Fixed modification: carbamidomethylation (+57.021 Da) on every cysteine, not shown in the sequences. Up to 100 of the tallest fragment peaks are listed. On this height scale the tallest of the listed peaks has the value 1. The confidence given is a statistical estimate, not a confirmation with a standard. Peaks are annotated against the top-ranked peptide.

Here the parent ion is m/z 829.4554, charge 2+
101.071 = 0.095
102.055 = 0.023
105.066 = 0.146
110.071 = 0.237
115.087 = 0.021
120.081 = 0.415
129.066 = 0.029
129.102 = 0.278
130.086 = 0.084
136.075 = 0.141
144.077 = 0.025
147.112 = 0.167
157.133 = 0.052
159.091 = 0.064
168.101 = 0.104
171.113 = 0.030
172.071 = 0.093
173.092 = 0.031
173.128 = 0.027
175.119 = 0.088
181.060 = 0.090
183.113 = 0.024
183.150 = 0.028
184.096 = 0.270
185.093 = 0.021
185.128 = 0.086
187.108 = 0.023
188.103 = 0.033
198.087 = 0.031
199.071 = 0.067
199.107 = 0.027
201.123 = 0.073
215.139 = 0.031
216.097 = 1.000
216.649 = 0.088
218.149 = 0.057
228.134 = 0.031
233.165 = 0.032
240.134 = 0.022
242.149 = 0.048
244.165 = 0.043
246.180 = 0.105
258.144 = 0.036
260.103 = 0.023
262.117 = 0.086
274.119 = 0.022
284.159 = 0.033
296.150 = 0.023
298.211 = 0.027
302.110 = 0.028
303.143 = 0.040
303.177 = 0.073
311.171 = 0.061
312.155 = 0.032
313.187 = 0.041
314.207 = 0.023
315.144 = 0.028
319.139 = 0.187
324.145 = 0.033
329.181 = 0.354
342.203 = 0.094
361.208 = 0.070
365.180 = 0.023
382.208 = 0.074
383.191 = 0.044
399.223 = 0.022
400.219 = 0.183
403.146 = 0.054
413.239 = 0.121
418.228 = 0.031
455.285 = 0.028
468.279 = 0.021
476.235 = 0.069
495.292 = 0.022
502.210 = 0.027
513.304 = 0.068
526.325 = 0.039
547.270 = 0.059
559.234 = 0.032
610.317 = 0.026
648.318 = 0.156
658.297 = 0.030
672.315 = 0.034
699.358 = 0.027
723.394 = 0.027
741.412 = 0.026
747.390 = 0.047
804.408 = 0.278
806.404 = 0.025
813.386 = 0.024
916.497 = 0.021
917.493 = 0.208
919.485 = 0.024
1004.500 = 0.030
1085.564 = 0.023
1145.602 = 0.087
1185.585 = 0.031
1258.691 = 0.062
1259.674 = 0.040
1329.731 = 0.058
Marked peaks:
Q immonium 101.071
y1-H2O 129.102
y1-NH3 130.086
y1 147.112
internal IA-CO 157.133
internal LG 171.113
internal TA 173.092
internal VT-CO 173.128
internal VT-H2O 183.113
internal IA 185.128
a2 188.103
b2-H2O 198.087
b2-NH3 199.071
internal VT 201.123
b2 216.097
internal GVT-H2O 240.134
internal QI 242.149
y2 246.180
internal GVT 258.144
internal IAL 298.211
b3-H2O 311.171
b3-NH3 312.155
internal QIA 313.187
internal LK[+100.0160]-CO 314.207
b3 329.181
internal LK[+100.0160] 342.203
y3 361.208
b4-H2O 382.208
b4-NH3 383.191
internal K[+100.0160]LG 399.223
b4 400.219
internal TADD 403.146
internal ALK[+100.0160] 413.239
internal LK[+100.0160]L 455.285
y4 476.235
b5-H2O 495.292
b5 513.304
internal IALK[+100.0160] 526.325
y5 547.270
y6 648.318
b6 741.412
y7 747.390
y8 804.408
y9 917.493
y10 1145.602
y11 1258.691
y12 1329.731
Ranked matches:
1. SQIALK[+100.0160]LGVTADDVK	0.99
Modified residues: succinylation on K6
Molecular formula: C72H124N18O26
Mass error: +1.7 ppm
Cleavages seen: 13 of 14
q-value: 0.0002
Protein match: Malate dehydrogenase, cytoplasmic (Mdh1, P14152)
Protein positions: 165-179
Species: Mus musculus
Stretches of unproven order: S1-Q2

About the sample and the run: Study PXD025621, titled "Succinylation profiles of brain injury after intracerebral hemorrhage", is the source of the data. Source organism: Mus musculus. Sample conditions: strain: C57BL/6; material: brain tissue; treatment: sham (saline injection); time: 3 days after surgery; extract: succinyllysine-enriched peptides. The digestion used trypsin. Tandem mass spectra were obtained on Q Exactive HF by means of HCD fragmentation.